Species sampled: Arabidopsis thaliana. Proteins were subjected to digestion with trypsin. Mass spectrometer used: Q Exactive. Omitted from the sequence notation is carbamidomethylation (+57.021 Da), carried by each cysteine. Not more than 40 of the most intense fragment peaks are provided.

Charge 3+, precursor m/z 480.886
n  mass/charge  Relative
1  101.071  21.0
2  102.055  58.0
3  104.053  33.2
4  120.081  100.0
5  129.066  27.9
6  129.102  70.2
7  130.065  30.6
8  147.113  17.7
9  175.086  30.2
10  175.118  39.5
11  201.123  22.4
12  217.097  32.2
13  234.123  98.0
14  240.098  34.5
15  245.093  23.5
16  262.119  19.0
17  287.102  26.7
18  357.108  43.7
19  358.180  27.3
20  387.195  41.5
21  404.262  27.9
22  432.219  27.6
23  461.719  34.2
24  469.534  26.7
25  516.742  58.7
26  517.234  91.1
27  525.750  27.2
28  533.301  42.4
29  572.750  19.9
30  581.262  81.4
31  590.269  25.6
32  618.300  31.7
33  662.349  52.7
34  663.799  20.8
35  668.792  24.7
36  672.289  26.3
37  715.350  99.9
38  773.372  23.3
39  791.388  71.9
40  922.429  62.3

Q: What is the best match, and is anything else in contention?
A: NFEQMEEERTK - 99%

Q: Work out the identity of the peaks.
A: 101.07 = imm. Q, 102.06 = imm. E, 104.05 = imm. M, 120.08 = imm. F, 129.10 = y1-H2O, 147.11 = y1, 234.12 = a2, 245.09 = b2-NH3, 262.12 = b2, 387.20 = y6-H2O 2+, 404.26 = y3, 461.72 = y7 2+, 516.74 = y8-H2O 2+, 517.23 = y8-NH3 2+, 525.75 = y8 2+, 533.30 = y4, 581.26 = y9-H2O 2+, 590.27 = y9 2+, 662.35 = y5, 663.80 = y10 2+, 773.37 = y6-H2O, 791.39 = y6, 922.43 = y7

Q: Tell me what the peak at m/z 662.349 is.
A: At m/z 662.349 the ion is y5, which denotes the last 5 residues (EERTK), charge 1+.

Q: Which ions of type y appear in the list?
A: y1, y3, y4, y5, y6, y7, y8, y9 and y10.